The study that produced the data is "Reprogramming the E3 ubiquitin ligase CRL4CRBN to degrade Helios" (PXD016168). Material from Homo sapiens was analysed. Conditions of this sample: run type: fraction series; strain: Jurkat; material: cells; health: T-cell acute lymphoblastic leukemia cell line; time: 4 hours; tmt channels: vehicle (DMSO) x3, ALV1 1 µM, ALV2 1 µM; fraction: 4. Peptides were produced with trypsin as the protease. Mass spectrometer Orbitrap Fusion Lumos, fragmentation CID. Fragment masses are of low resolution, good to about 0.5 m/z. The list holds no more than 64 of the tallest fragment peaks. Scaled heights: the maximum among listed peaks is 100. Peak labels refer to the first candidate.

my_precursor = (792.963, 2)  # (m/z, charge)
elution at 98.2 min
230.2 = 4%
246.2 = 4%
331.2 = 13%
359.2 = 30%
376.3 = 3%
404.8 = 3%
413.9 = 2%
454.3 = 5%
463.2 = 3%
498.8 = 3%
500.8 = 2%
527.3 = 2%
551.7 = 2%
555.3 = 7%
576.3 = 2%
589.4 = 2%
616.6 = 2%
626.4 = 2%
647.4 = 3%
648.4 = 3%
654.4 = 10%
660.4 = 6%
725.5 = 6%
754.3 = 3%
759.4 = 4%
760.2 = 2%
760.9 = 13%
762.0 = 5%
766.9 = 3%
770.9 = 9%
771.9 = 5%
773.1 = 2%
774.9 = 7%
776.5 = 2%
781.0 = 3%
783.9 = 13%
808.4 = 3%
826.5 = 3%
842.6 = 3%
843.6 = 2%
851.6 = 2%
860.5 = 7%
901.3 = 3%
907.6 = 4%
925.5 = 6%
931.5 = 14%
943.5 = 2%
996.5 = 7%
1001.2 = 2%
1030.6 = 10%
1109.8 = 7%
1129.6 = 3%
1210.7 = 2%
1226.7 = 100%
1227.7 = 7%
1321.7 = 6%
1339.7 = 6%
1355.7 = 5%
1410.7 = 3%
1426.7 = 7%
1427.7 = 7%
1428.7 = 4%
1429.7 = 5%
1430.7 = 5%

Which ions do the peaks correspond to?
246.2 is y2, 589.4 is y5, 660.4 is y6, 759.4 is y7, 860.5 is y8, 931.5 is y9, 1030.6 is y10, 1129.6 is y11, 1226.7 is y12, 359.2 is b1, 555.3 is b3, 654.4 is b4, 725.5 is b5, 826.5 is b6, 925.5 is b7, 996.5 is b8, 1109.8 is b9, 1210.7 is b10, 1339.7 is b11, 1410.7 is b12, 808.4 is b6-H2O, 907.6 is b7-H2O, 1321.7 is b11-H2O, 331.2 is a1, 527.3 is a3, 626.4 is a4, 783.9 is p-H2O^2+, 760.2 is y7 isotope, 1227.7 is y12 isotope

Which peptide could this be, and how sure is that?
[TMT6plex]-EPVVATVALTEAR (confidence 99%)

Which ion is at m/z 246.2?
Assignment for m/z 246.2: y2, i.e. the last 2 residues (AR), charge 1+.